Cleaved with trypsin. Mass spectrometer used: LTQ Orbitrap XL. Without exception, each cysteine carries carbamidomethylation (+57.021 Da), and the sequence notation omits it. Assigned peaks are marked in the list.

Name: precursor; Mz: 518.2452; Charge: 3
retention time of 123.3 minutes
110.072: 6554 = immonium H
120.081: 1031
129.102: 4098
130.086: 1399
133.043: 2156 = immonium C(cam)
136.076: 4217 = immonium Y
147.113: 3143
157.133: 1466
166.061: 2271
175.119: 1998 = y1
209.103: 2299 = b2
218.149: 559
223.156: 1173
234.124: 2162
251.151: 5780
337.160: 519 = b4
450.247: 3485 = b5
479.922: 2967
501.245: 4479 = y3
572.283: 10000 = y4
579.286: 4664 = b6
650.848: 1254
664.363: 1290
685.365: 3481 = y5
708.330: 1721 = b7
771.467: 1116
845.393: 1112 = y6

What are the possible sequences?
HAAGIEECLAYYR - 99%

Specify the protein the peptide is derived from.
DNA ligase (ligA, Q88F25), residues 257 to 269.

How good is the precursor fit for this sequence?
The calculated m/z comes out at 518.2453, for an error of -0.2 ppm.

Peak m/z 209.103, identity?
m/z 209.103 is due to b2, that is, the first 2 residues (HA), charge 1+.

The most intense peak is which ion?
mz=572.283; ion=y4; description=the last 4 residues (AYYR), charge 1+